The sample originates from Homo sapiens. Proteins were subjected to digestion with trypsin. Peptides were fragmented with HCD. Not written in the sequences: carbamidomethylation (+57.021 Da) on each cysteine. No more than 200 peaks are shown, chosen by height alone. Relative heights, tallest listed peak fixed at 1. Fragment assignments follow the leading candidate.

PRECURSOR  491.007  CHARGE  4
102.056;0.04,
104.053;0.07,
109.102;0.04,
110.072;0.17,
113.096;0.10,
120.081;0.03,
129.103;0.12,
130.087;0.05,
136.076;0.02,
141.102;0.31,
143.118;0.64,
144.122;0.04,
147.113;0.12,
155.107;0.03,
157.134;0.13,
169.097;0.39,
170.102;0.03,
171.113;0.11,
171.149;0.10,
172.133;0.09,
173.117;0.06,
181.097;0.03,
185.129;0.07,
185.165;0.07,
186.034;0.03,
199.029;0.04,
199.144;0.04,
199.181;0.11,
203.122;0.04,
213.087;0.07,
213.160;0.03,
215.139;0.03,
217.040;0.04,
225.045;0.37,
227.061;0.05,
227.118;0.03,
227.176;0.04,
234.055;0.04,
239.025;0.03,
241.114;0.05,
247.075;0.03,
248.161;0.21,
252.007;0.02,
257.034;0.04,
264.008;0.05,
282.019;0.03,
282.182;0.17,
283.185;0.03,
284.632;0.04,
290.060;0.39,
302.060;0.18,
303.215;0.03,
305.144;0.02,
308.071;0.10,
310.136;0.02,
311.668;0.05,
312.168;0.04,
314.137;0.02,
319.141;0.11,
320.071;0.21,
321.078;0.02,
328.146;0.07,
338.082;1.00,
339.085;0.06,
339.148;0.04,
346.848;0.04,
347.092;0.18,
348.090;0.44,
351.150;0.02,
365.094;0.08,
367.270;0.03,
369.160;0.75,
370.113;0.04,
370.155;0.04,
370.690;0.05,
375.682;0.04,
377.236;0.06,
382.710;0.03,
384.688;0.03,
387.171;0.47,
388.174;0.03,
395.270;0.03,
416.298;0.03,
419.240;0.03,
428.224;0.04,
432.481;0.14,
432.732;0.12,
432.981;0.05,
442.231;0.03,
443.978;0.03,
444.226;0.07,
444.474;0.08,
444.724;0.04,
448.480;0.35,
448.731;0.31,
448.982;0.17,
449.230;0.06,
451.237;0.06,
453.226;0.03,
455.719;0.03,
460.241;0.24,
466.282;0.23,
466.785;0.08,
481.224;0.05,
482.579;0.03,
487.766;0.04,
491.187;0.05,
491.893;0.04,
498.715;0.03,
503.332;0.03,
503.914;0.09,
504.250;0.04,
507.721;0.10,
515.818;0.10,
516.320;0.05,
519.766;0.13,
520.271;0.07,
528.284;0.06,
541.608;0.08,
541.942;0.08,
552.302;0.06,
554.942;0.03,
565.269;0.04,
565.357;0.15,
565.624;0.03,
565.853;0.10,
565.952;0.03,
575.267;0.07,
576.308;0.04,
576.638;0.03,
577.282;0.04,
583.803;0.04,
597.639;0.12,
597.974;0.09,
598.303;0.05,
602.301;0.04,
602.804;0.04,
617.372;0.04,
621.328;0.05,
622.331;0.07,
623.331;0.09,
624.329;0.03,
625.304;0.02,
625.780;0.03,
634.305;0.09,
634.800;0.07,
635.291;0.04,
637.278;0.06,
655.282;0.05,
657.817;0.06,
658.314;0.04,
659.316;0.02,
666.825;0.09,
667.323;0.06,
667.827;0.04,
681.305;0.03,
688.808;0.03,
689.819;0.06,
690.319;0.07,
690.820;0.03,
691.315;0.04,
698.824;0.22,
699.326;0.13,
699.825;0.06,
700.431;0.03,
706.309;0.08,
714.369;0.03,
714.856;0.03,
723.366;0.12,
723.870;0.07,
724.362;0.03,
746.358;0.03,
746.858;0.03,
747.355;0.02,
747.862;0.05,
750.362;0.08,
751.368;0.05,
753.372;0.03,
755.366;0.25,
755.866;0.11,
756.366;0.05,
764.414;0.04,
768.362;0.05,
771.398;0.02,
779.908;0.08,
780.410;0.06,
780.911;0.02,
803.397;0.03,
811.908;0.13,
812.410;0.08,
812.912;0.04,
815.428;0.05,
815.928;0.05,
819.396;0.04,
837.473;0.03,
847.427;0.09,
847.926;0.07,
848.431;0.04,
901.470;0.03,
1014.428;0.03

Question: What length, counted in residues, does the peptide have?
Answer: 17 residues in total.

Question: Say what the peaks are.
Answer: [(147.113, "y1 +K"), (303.215, "y2 +R"), (416.298, "y3 +I"), (503.332, "y4 +S"), (617.372, "y5 +N"), (764.414, "y6 +M(+15.99)"), (382.710, "y6(2+)"), (901.470, "y7 +H"), (451.237, "y7(2+)"), (519.766, "y8(2+) +H"), (346.848, "y8(3+)"), (577.282, "y9(2+) +D"), (634.305, "y10(2+) +N"), (698.824, "y11(2+) +E"), (755.366, "y12(2+) +I"), (503.914, "y12(3+)"), (811.908, "y13(2+) +L"), (541.608, "y13(3+)"), (847.427, "y14(2+) +A"), (597.639, "y15(3+) +P"), (448.480, "y15(4+)"), (171.113, "b2 +GI"), (129.103, "y1-H2O"), (130.087, "y1-NH3"), (837.473, "y7-CH4SO"), (419.240, "y7-CH4SO(2+)"), (442.231, "y7-H2O(2+)"), (487.766, "y8-CH4SO(2+)"), (602.301, "y10-CH4SO(2+)"), (625.304, "y10-H2O(2+)"), (666.825, "y11-CH4SO(2+)"), (689.819, "y11-H2O(2+)"), (723.366, "y12-CH4SO(2+)"), (746.358, "y12-H2O(2+)"), (746.858, "y12-NH3(2+)"), (779.908, "y13-CH4SO(2+)"), (803.397, "y13-NH3(2+)"), (815.428, "y14-CH4SO(2+)"), (143.118, "a2"), (282.182, "IPA internal"), (102.056, "E immonium"), (104.053, "M immonium"), (110.072, "H immonium"), (144.122, "a2 13C"), (283.185, "IPA internal 13C"), (448.731, "y15(4+) 13C"), (448.982, "y15(4+) 13C2"), (449.230, "y15(4+) 13C3"), (504.250, "y12(3+) 13C"), (520.271, "y8(2+) 13C"), (541.942, "y13(3+) 13C"), (597.974, "y15(3+) 13C"), (598.303, "y15(3+) 13C2"), (602.804, "y10-CH4SO(2+) 13C"), (667.323, "y11-CH4SO(2+) 13C"), (667.827, "y11-CH4SO(2+) 13C2"), (690.319, "y11-H2O(2+) 13C"), (690.820, "y11-H2O(2+) 13C2"), (691.315, "y11-H2O(2+) 13C3"), (699.326, "y11(2+) 13C"), (699.825, "y11(2+) 13C2"), (723.870, "y12-CH4SO(2+) 13C"), (747.355, "y12-NH3(2+) 13C"), (755.866, "y12(2+) 13C"), (756.366, "y12(2+) 13C2"), (780.410, "y13-CH4SO(2+) 13C"), (780.911, "y13-CH4SO(2+) 13C2"), (812.410, "y13(2+) 13C"), (812.912, "y13(2+) 13C2"), (815.928, "y14-CH4SO(2+) 13C"), (847.926, "y14(2+) 13C"), (848.431, "y14(2+) 13C2")]

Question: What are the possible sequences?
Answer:
* GIPALIENDHHM(+15.99)NSIRK	0.99